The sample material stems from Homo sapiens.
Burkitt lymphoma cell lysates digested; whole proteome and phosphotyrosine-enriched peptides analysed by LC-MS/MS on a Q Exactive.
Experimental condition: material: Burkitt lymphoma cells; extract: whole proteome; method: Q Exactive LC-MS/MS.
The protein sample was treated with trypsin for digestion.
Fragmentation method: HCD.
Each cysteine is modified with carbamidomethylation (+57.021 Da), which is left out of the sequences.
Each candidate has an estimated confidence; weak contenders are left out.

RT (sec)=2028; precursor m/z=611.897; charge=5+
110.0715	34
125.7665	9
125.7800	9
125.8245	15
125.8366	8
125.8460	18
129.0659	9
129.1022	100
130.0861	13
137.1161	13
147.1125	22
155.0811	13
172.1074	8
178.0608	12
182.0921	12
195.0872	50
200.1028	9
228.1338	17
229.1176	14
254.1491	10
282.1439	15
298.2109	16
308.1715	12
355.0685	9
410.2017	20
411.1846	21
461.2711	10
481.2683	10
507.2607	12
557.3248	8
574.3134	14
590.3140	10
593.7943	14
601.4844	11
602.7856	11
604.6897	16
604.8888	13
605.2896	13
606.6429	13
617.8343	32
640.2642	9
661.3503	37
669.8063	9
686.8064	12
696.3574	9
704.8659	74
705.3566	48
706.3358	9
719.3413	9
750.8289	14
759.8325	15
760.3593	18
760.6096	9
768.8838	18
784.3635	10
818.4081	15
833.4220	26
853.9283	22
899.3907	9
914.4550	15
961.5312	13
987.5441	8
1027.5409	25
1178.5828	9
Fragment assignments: y(1) +K (147.1125), y(4) +TNV (461.2711), y(5) +E (590.3140), y(8) +KKD (961.5312), y(8)(2+) (481.2683), y(10)(2+) +SV (574.3134), y(11)(2+) +S (617.8343), y(12)(2+) +S (661.3503), y(13)(2+) +S (704.8659), b(2) +QA (200.1028), b(13)(2+) (759.8325), y(1)-H2O (129.1022), y(1)-NH3 (130.0861), y(13)-NH3(2+) (696.3574), b(2)-H2O (182.0921), b(3)-NH3 (282.1439), b(4)-H2O (410.2017), b(4)-NH3 (411.1846), b(7)-NH3 (784.3635), b(8)-NH3 (899.3907), b(12)-NH3(2+) (686.8064), b(13)-H2O(2+) (750.8289), a(2) (172.1074)
Rank 1: QAVEMKNDKSEEEQSSSSVKKDETNVK selected as M+1, probability 0.90
Formula: C123H208N36O52S; Theoretical neutral mass: 3053.4459 Da; From protein: Heterogeneous nuclear ribonucleoproteins C1/C2 (HNRNPC, P07910); Protein positions: 224-250; Species: Homo sapiens